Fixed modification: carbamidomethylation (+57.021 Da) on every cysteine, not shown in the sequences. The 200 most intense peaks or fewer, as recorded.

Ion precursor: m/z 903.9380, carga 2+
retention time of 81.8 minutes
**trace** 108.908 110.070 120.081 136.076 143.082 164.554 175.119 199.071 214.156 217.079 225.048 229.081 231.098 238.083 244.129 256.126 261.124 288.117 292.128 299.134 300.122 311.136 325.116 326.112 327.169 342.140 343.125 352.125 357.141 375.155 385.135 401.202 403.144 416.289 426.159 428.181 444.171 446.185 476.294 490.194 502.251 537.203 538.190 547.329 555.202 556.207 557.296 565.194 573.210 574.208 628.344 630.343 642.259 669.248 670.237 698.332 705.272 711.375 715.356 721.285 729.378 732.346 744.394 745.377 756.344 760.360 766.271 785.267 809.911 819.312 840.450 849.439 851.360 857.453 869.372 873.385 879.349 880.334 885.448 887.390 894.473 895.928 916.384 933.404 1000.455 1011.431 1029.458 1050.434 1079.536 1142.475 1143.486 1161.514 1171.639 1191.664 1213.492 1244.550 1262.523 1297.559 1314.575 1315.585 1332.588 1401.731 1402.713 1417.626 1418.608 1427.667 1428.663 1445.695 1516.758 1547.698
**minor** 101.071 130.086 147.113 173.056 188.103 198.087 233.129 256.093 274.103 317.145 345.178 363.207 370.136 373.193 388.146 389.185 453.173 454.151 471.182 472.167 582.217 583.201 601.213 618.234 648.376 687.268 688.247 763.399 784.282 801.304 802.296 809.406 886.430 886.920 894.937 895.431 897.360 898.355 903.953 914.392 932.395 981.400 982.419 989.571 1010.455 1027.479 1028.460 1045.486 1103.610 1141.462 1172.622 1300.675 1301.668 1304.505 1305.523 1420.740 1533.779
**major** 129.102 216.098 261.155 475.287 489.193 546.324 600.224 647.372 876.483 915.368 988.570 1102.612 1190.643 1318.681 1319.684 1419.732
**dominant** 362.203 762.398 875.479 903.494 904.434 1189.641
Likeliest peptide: GDTNTESNLIDTAITNK
ID confidence: firm
Modifications: none
Monoisotopic mass: 1805.8643 Da
Precursor mass error: -1.6 ppm
Share of listed intensity explained: 66%
Bonds covered: 15 of 16
Order not fixed by the main ion series: G1-D2
Identified fragments:
mz,ion
129.102,y1-H2O
130.086,y1-NH3
147.113,y1
173.056,b2
188.103,int. TN-CO
198.087,int. TN-H2O
216.098,int. TN
231.098,int. TE
244.129,y2-NH3
256.093,b3-H2O
261.155,y2
274.103,b3
288.117,int. DTA
299.134,int. TNT-H2O
317.145,int. TNT
345.178,y3-NH3
362.203,y3
363.207,y3 M+1
370.136,b4-H2O
388.146,b4
401.202,int. IDTA
446.185,int. TNTE
471.182,b5-H2O
472.167,b5-NH3
475.287,y4
476.294,y4 M+1
489.193,b5
490.194,b5 M+1
546.324,y5
547.329,y5 M+1
600.224,b6-H2O
601.213,b6-NH3
618.234,b6
630.343,y6-NH3
647.372,y6
648.376,y6 M+1
688.247,b7-NH3
705.272,b7
744.394,y7-H2O
745.377,y7-NH3
762.398,y7
763.399,y7 M+1
801.304,b8-H2O
809.406,y15-NH3++
809.911,y15-NH3++ M+1
819.312,b8
875.479,y8
876.483,y8 M+1
894.937,prec-H2O++
895.431,prec-H2O++ M+1
895.928,prec-H2O++ M+2
914.392,b9-H2O
915.368,b9-NH3
932.395,b9
933.404,b9 M+1
988.570,y9
989.571,y9 M+1
1028.460,b10-NH3
1029.458,b10-NH3 M+1
1045.486,b10
1102.612,y10
1103.610,y10 M+1
1171.639,y11-H2O
1172.622,y11-NH3
1189.641,y11
1190.643,y11 M+1
1300.675,y12-H2O
1301.668,y12-NH3
1314.575,b13-H2O
1318.681,y12
1319.684,y12 M+1
1332.588,b13
1401.731,y13-H2O
1402.713,y13-NH3
1419.732,y13
1420.740,y13 M+1
1427.667,b14-H2O
1428.663,b14-H2O M+1
1516.758,y14-NH3
1533.779,y14

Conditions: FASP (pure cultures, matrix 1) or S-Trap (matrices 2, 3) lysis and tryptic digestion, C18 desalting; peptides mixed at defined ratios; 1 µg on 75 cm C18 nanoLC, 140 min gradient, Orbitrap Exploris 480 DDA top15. enzyme=trypsin. Fragmentation by HCD; spectra measured on Orbitrap Exploris 480.